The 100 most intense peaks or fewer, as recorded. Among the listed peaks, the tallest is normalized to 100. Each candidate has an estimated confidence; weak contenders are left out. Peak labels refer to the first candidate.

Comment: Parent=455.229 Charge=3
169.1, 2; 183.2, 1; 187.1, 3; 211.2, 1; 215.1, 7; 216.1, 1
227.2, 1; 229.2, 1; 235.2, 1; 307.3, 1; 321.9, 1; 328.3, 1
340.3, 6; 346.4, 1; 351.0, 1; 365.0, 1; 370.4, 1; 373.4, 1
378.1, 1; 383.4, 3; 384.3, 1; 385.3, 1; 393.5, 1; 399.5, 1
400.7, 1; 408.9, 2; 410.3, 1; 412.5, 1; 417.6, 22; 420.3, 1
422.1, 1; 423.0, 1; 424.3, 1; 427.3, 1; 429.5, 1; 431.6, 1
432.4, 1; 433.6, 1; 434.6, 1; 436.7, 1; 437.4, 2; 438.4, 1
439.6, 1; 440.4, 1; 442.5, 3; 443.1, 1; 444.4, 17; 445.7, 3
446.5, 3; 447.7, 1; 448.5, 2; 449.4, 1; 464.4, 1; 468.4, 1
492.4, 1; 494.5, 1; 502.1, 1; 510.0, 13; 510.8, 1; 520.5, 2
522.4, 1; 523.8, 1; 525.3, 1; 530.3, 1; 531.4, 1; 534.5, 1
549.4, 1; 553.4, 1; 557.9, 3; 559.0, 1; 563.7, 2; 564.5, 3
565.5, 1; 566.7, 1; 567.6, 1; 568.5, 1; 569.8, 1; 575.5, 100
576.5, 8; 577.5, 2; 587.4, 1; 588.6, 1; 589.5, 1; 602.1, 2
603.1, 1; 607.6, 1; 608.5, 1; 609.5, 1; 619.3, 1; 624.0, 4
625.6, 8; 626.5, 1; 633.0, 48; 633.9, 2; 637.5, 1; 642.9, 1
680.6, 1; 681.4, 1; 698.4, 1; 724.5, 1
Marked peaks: 444.4 -> y8(2+); 510.0 -> y9(2+); 340.3 -> y9(3+); 575.5 -> y10(2+); 633.0 -> y11(2+); 215.1 -> b2; 417.6 -> b8(2+); 187.1 -> a2
Plausible peptides:
1. VDMMAAVDEVRK - probable, 90%
Modifications: none
Formula: C56H98N16O19S2
Share of listed intensity explained: 66%
Bonds covered: 5 of 11
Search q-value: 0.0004
Measured neutral mass: 1362.665 Da
Stretches of unproven order: A5-D8, E9-K12

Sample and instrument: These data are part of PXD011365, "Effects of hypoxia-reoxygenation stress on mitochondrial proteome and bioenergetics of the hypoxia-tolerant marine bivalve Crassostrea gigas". Species of origin: Magallana gigas. Conditions of this sample: material: gill mitochondria; extract: phosphoprotein-enriched mitochondrial proteins. Proteins were digested with trypsin. Low-resolution MS/MS; allow 0.5 m/z on fragment masses.